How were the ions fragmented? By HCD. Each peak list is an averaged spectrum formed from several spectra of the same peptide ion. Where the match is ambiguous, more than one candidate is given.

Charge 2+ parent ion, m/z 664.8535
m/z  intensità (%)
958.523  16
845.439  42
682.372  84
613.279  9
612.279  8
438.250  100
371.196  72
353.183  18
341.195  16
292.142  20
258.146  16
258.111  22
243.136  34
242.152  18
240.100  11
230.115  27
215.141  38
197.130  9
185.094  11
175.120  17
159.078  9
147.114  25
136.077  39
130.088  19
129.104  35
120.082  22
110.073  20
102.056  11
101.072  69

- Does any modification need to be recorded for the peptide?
  Yes, as follows: carbamidomethylation on H9.

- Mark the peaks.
  147.114 → y1+ +K
341.195 → y2+ +H[+57.0215]
438.250 → y3+ +P
682.372 → y5+ +PF
845.439 → y6+ +Y
958.523 → y7+ +L
243.136 → b2+ +IE
371.196 → b3+ +Q
129.104 → y1-H2O+
130.088 → y1-NH3+
353.183 → b3-H2O+
215.141 → a2+
230.115 → int EQ-CO
240.100 → int EQ-H2O
242.152 → int QL
258.111 → int EQ
292.142 → int PH[+57.0215]
101.072 → imm. Q
102.056 → imm. E
110.073 → imm. H
120.082 → imm. F
136.077 → imm. Y

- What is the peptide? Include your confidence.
  #1 IEQLYPFPH[+57.0215]K: 99%

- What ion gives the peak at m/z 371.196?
  The m/z 371.196 peak is b3+, meaning the first 3 residues (IEQ), charge 1+.

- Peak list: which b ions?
  b2 and b3.

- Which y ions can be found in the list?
  y1, y2, y3, y5, y6 and y7.